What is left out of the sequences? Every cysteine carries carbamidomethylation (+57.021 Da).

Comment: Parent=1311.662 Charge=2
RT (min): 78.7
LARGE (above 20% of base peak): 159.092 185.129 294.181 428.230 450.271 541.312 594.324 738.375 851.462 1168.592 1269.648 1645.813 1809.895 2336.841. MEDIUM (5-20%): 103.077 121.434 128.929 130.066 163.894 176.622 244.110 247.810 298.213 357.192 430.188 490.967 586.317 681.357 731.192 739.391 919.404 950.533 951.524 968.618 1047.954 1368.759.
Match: IAIWGWSYGGYVTSMVLGSGSGVFK, 99%
Cleavages seen: 13 of 24; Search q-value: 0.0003; Protein match: Dipeptidyl peptidase 4 (DPP4, P27487); Residues: 624-648; Observed mass: 2621.309 Da
Assignments: 738.375: y(8), 159.092: imm(W), 851.462: y(9), 185.129: b(2), 1269.648: y(13), 428.230: internal-AIWG, 541.312: b(5), 1168.592: y(12), 594.324: y(6), 1645.813: y(17), 450.271: y(4), 294.181: y(2), 298.213: b(3), 357.192: internal-IWG, 950.533: y(10), 244.110: internal-WG, 430.188: internal-WGW, 681.357: y(7)

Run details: The sample under study is from Homo sapiens. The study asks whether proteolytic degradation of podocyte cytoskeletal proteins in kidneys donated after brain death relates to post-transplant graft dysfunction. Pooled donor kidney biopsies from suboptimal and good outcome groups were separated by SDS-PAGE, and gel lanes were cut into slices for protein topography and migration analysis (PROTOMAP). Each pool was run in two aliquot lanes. Digestion of the proteins employed trypsin. The data come from Q Exactive HF.